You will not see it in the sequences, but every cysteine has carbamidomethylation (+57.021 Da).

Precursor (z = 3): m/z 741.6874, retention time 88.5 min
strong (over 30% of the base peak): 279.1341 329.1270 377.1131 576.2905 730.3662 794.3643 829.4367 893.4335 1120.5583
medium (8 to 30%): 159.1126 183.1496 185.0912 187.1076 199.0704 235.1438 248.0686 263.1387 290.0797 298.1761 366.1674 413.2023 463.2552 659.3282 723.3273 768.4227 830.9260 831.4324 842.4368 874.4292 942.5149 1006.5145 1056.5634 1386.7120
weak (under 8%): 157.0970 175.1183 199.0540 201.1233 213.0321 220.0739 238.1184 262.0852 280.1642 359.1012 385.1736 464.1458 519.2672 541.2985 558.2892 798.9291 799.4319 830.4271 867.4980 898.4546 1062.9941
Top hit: VSCESPLSDKNLVAM(ox)GCLAR (99%)
PTMs: oxidation on M15 | Error: -4.0 ppm | Cleavages seen: 10 of 19 | Measured neutral mass: 2222.040 Da | Stretches of unproven order: V1-S2, C3-S5, P6-K10, C17-A19
Peak labels:
159.1126 → a2
175.1183 → y1
187.1076 → b2
280.1642 → internal-SPL-18
298.1761 → internal-SPL
329.1270 → b3-18
359.1012 → internal-SCE-18
377.1131 → internal-SCE
413.2023 → internal-PLSD
464.1458 → internal-SCES
519.2672 → y4
541.2985 → internal-PLSDK
576.2905 → y5
659.3282 → y6-64
723.3273 → y6
730.3662 → y7-64
794.3643 → y7
798.9291 → y15-64(2+)
799.4319 → y15-64(2+) 13C
829.4367 → y8-64
830.9260 → y15(2+)
893.4335 → y8
942.5149 → y9-64
1006.5145 → y9
1056.5634 → y10-64
1120.5583 → y10
1386.7120 → y13-64

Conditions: The protease used was trypsin. Acquired on Q Exactive Plus.